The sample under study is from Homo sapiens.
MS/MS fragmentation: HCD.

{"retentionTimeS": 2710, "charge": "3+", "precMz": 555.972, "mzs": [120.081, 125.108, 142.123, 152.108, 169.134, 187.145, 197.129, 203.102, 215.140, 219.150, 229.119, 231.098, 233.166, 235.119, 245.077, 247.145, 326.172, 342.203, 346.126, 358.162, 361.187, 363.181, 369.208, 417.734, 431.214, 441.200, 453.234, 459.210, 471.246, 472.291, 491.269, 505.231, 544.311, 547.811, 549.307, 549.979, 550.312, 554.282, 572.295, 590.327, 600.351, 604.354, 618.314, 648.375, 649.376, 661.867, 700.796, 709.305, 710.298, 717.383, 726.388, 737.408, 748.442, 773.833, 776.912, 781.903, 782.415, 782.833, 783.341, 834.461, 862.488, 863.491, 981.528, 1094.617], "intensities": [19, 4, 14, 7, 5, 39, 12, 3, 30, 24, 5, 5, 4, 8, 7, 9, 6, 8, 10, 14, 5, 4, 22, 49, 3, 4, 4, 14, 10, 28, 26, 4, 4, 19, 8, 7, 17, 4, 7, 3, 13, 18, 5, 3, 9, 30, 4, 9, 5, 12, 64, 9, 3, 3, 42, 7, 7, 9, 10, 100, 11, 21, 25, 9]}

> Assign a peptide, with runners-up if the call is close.
LTEDILFPHQPLSR
Posterior probability: 0.99

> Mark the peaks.
ion	m/z
immonium F	120.08
a2+	187.15
b2-H2O+	197.13
int(TE-CO)	203.10
b2+	215.14
int(DI)	229.12
int(TE)	231.10
int(PH)	235.12
int(ED)	245.08
b3-H2O+	326.17
int(DIL)	342.20
int(TED)	346.13
int(EDI)	358.16
int(PHQ)	363.18
y6++	369.21
y7++	417.73
a4+	431.21
b4-H2O+	441.20
b4+	459.21
int(EDIL)	471.25
y4+	472.29
y8++	491.27
y9++	547.81
b5-H2O+	554.28
b5+	572.30
y5+	600.35
y10++	604.35
y11++	661.87
y12-H2O++	717.38
y12++	726.39
y6+	737.41
y13++	776.91
y7+	834.46
y8+	981.53
y9+	1094.62

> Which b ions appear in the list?
b2, b4 and b5.

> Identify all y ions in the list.
y4, y5, y6, y7, y8, y9, y10, y11, y12 and y13.

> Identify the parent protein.
WD repeat-containing protein 20 (WDR20, Q8TBZ3), residues 383 to 396.

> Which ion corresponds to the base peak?
The peak at m/z 834.461 is assigned to y7+, which represents the last 7 residues (PHQPLSR), charge 1+.